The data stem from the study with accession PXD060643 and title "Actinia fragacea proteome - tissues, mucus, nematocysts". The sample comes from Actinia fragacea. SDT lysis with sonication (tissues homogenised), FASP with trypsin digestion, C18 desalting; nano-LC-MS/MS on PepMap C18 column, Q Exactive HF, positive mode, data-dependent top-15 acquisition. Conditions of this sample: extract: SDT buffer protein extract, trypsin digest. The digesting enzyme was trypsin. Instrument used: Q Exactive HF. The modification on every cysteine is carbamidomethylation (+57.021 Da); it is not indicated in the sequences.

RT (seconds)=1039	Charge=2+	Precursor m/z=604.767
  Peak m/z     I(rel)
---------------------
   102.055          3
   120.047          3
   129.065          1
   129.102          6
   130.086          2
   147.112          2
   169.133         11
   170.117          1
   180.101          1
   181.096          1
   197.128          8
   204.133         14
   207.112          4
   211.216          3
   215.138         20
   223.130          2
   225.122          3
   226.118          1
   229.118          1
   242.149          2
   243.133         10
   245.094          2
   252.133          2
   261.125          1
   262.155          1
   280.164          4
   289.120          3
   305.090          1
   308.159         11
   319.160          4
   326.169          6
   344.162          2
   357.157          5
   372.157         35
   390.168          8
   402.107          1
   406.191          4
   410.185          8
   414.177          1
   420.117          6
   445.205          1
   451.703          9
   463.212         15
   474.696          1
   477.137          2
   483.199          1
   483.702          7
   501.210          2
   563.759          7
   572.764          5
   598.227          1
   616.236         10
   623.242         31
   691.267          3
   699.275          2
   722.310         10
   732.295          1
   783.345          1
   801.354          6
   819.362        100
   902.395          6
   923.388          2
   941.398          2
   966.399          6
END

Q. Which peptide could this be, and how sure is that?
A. ELM[Oxidation]PVCGSDGK
Estimated confidence: 0.99

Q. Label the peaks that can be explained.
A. 102.055 a1, 129.102 y1-H2O, 130.086 y1-NH3, 147.112 y1, 169.133 int(PV-CO), 197.128 int(PV), 204.133 y2, 215.138 a2, 225.122 b2-H2O, 243.133 b2, 245.094 int(M[Oxidation]P), 261.125 int(LM[Oxidation]), 305.090 int(CGS), 319.160 y3, 326.169 b3-CH4SO, 344.162 int(M[Oxidation]PV), 357.157 int(PVC), 372.157 b3-H2O, 390.168 b3, 406.191 y4, 410.185 y8^2+, 414.177 int(PVCG), 420.117 int(CGSD), 445.205 y5-H2O, 451.703 y9-CH4SO^2+, 463.212 y5, 474.696 y9-H2O^2+, 483.702 y9^2+, 501.210 int(PVCGS), 572.764 precursor-CH4SO^2+, 616.236 int(PVCGSD), 623.242 y6, 722.310 y7, 801.354 y8-H2O, 819.362 y8, 902.395 y9-CH4SO, 941.398 b9-CH4SO, 966.399 y9

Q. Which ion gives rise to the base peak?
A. mz=819.362; ion=y8; description=the last 8 residues (PVCGSDGK), charge 1+

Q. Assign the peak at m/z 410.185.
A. mz=410.185; ion=y8^2+; description=the last 8 residues (PVCGSDGK), charge 2+

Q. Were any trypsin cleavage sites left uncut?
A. None were missed.